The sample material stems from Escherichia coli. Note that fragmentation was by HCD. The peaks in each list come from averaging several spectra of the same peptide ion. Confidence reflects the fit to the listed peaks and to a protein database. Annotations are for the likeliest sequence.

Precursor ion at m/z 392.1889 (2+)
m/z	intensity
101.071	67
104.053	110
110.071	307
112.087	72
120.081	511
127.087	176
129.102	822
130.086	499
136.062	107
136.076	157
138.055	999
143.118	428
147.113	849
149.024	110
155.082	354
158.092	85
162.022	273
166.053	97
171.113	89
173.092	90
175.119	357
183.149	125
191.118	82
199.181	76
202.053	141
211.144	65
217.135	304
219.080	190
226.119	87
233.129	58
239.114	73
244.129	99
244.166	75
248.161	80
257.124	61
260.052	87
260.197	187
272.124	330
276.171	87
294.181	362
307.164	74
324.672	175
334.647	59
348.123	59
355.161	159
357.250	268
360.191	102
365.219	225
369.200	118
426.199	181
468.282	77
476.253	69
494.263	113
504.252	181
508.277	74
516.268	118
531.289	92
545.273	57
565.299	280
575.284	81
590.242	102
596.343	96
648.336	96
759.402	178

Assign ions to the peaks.
y(1) at 147.113 | y(2) at 294.181 | y(3) at 365.219 | y(4) at 494.263 | y(5) at 565.299 | b(2) at 219.080 | y(1)-H2O at 129.102 | y(1)-NH3 at 130.086 | y(2)-H2O at 276.171 | y(4)-H2O at 476.253 | y(6)-CH4SO at 648.336 | b(2)-CH4SO at 155.082 | b(3)-CH4SO at 226.119 | b(4)-CH4SO at 355.161 | b(5)-CH4SO at 426.199 | p-CH4SO 2+ at 360.191 | int. AEA at 272.124 | int. M[Oxidation]AE at 348.123 | M immonium at 104.053 | F immonium at 120.081

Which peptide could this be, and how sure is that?
1. AM[Oxidation]AEAFK, probability 0.99

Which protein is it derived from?
Small ribosomal subunit protein bS1 (rpsA, P0AG67), residues 546 to 552.

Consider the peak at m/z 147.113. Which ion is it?
Ion y(1) is the peak at m/z 147.113: the last residue (K), charge 1+.